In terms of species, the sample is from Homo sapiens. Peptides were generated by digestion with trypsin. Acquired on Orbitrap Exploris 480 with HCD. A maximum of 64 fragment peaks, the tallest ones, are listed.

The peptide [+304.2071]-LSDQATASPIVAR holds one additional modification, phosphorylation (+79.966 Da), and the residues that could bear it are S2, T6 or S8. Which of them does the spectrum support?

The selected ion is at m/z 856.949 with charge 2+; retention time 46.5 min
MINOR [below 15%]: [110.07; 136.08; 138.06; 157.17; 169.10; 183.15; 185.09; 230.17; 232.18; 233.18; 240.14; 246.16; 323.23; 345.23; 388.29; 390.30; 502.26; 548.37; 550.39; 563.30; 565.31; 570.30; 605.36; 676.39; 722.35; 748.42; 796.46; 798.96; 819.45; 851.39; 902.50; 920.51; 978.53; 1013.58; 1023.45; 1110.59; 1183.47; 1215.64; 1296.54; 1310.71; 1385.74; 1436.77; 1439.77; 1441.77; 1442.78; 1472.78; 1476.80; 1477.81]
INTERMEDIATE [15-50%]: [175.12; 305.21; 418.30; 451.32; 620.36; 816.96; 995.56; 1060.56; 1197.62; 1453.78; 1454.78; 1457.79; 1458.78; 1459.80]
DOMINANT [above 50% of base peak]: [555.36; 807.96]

The observation of y6 at 722.35 and b6 at 920.51 is consistent with S8 and inconsistent with T6. What is seen for b3 at 620.36, b4 at 748.42 and b5 at 819.45 fits S8 and does not fit S2. The modification resides on S8; written in full, [+304.2071]-LSDQATAS[+79.9663]PIVAR.

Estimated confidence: 0.99
Ions assigned:
y1: 175.12
y2: 246.16
whole tag: 305.21
y3: 345.23
a1: 390.30
b1: 418.30
y5: 555.36
b3: 620.36
y6: 722.35
b4: 748.42
y8-H3PO4: 796.46
prec-H3PO4++: 807.96
b5: 819.45
b6-H2O: 902.50
b6: 920.51
y10-H3PO4: 995.56
b8-H3PO4: 1060.56
y11-H3PO4: 1110.59
y12-H3PO4: 1197.62